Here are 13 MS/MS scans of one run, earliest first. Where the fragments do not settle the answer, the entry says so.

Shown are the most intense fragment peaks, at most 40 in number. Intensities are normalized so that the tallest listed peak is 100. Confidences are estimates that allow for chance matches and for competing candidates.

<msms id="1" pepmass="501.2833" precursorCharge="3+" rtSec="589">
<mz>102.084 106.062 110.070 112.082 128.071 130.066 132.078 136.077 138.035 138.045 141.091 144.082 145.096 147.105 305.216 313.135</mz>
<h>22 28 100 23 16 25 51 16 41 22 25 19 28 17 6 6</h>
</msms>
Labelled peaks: none
Rank 1: (itraq8)-EK(itraq8)ISGC(cam)SL (prob. 60%); alternatively anything else (prob. 40%)
Precursor neutral mass: 1500.828 Da

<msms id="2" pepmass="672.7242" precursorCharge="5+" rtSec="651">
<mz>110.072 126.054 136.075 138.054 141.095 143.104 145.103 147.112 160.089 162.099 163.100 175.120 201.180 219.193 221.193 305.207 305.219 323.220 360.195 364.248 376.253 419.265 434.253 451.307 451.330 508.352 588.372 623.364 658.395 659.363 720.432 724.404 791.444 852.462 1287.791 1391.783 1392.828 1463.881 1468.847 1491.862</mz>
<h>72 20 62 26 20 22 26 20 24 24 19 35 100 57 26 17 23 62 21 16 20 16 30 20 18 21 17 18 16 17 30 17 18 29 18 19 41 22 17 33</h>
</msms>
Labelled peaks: none
Rank 1: not identified
Precursor neutral mass: 3358.585 Da

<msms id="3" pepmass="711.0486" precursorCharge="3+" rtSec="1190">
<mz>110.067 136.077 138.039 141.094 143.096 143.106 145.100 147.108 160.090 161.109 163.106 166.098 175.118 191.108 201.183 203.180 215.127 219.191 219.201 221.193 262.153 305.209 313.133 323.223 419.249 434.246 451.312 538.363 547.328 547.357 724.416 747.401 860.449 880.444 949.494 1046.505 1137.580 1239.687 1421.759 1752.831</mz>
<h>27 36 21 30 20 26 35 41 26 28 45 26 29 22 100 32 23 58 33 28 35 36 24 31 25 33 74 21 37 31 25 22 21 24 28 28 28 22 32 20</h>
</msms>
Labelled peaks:
  451.31 y(1) +K(itraq8)
  724.42 y(4) +GES
  547.33 b(2) +(itraq8)-EL
  747.40 b(4)-18
Rank 1: (itraq8)-ELMSNSVAAISGESK(itraq8) (prob. 25%); alternatively anything else (prob. 75%)
Precursor neutral mass: 2130.124 Da

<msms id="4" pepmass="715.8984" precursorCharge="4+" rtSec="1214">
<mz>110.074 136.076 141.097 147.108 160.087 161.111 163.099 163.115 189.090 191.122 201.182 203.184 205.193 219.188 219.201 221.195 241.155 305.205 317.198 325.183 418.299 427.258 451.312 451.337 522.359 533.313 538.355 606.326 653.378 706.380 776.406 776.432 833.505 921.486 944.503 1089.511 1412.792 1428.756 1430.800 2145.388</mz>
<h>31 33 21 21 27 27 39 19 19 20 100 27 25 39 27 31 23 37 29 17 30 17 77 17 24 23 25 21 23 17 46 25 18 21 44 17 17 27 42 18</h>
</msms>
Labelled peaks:
  451.31 y(1) +K(itraq8)
  418.30 b(1) +(itraq8)-L
  776.41 b(4) +DQD
  944.50 b(6) +PA
  1430.80 prec^2
  136.08 immonium Y
Rank 1: (itraq8)-LDQDPALDSEYAQNLK(itraq8)K(itraq8) (prob. 80%); alternatively anything else (prob. 20%)
Precursor neutral mass: 2859.564 Da

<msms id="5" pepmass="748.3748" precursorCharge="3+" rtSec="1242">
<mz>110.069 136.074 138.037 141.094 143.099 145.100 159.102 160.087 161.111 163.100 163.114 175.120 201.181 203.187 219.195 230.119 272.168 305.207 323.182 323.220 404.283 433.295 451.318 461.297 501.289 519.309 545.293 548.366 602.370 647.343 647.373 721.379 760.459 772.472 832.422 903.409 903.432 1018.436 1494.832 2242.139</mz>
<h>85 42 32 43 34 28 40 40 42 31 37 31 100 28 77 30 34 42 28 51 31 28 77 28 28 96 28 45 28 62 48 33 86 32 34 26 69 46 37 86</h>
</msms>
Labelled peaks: none
Rank 1: no confident match
Precursor neutral mass: 2242.103 Da

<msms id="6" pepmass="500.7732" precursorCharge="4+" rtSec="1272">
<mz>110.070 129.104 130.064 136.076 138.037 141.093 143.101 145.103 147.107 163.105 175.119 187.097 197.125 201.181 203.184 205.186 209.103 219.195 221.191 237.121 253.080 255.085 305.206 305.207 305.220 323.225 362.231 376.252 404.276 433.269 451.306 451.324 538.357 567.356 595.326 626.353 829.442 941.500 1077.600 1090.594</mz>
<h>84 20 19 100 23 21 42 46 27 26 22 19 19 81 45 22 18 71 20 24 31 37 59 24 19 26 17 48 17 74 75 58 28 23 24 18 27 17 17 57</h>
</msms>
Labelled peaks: none
Rank 1: unknown
Precursor neutral mass: 1999.064 Da

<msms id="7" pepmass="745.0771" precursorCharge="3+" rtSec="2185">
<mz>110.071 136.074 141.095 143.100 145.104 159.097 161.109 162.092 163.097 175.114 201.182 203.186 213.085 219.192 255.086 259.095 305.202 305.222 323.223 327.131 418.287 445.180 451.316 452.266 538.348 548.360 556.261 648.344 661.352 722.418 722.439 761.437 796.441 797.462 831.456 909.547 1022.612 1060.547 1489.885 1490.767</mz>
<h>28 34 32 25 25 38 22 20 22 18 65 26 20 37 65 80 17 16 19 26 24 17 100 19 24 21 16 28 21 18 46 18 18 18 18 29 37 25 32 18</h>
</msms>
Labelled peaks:
  451.32 y(1) +K(itraq8)
  538.35 y(2) +S
  722.44 y(4) +PS
  796.44 b(5)
  909.55 b(6) +L
  1022.61 b(7) +L
  327.13 internal-PDN
  136.07 immonium Y
Rank 1: (itraq8)-FLSGSLLPDNYPSSK(itraq8) (prob. 75%); alternatively anything else (prob. 25%)
Precursor neutral mass: 2232.209 Da

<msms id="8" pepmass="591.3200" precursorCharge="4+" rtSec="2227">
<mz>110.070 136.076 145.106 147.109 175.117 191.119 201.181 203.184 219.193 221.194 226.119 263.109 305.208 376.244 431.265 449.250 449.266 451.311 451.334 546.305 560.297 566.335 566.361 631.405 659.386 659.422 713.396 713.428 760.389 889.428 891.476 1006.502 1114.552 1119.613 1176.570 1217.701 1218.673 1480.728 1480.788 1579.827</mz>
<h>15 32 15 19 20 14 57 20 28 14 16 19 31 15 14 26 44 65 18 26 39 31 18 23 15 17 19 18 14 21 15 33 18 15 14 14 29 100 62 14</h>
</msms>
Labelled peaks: none
Rank 1: unassigned
Precursor neutral mass: 2361.251 Da

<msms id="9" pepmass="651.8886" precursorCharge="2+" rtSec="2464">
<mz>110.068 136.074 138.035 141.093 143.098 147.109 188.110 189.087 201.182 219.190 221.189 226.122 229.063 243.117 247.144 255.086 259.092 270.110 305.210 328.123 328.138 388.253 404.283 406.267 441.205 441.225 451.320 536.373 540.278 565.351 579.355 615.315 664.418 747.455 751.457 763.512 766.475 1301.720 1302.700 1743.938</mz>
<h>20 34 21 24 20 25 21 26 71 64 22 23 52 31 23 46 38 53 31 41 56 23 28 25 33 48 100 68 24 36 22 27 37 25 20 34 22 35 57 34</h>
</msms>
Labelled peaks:
  451.32 y(1) +K(itraq8)
  565.35 y(2) +N
  664.42 y(3) +V
  763.51 y(4) +V
  540.28 b(4)
  305.21 cleaved tag
Rank 1: (ac)-WPTLVVNK(itraq8) (prob. 65%); alternatively anything else (prob. 35%)
Precursor neutral mass: 1301.763 Da

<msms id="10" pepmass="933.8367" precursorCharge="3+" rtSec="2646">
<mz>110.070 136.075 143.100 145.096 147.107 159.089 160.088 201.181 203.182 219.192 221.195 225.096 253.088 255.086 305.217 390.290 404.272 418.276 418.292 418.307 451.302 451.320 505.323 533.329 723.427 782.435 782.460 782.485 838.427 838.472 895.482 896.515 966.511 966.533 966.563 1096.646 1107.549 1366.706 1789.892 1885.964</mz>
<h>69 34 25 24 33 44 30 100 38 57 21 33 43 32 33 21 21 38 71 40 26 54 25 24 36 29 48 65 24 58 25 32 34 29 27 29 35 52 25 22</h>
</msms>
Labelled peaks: none
Rank 1: unknown
Precursor neutral mass: 2798.488 Da

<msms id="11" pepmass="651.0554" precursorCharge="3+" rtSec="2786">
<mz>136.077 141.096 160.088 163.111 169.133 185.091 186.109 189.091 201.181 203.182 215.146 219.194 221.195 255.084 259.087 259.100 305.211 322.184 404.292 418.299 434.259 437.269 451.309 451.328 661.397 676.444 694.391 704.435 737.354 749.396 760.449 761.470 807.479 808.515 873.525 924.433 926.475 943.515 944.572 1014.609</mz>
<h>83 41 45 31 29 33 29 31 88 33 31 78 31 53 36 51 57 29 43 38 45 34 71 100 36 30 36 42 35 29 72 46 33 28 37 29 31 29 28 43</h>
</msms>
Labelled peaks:
  451.31 y(1) +K(itraq8)
  694.39 y(3) +DQ
  807.48 y(4) +L
  418.30 b(1) +(itraq8)-L
  760.45 b(4) +LND
  873.53 b(5) +L
  305.21 cleaved tag
Rank 1: (itraq8)-LLNDLTVALDQK(itraq8) (prob. 70%); alternatively anything else (prob. 30%)
Precursor neutral mass: 1950.144 Da

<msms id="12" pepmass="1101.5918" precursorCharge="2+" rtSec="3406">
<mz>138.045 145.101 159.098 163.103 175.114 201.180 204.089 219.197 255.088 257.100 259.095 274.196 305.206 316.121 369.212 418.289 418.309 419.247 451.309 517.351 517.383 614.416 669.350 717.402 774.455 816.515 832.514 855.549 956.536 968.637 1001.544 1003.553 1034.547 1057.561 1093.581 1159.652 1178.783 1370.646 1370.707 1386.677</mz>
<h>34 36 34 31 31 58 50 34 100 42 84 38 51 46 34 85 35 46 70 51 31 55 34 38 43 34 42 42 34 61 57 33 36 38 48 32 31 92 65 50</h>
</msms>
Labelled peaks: none
Rank 1: no confident match
Precursor neutral mass: 2201.169 Da

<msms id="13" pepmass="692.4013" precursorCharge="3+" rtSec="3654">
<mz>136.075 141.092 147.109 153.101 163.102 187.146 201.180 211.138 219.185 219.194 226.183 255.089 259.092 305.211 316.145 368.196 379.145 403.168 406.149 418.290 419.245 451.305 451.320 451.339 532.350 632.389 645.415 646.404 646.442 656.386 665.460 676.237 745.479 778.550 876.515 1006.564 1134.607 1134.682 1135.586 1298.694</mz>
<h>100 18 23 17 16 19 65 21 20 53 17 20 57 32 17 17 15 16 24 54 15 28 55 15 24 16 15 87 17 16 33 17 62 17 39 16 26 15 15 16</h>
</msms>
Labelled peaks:
  451.32 y(1) +K(itraq8)
  665.46 y(3) +TL
  418.29 b(1) +(itraq8)-L
  646.40 b(3) +LD
  745.48 b(4) +V
  876.52 b(5) +M
  1134.61 b(7) +EE
  136.08 immonium Y
Rank 1: (itraq8)-LLDVMEEYLTLK(itraq8) (prob. 95%)
Modifications: an iTRAQ 8-plex tag on the N-terminus and an iTRAQ 8-plex tag on K12; Chemical formula: C81[13C]14H159N19[15N]2O27S; Precursor mass error: -1.2 ppm; Intensity explained: 39%; From protein: Chromatin structure-remodeling complex protein (Ahy_A04g021361, A0A445DK19); Precursor neutral mass: 2074.182 Da

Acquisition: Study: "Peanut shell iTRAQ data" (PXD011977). Sample organism: Arachis hypogaea. Sample conditions: run type: fraction series; material: shell; extract: high-pH reversed-phase peptide fraction; itraq channels: mixed treatment conditions. The enzyme used for digestion was trypsin. The mass spectrometer used for acquisition was TripleTOF 5600.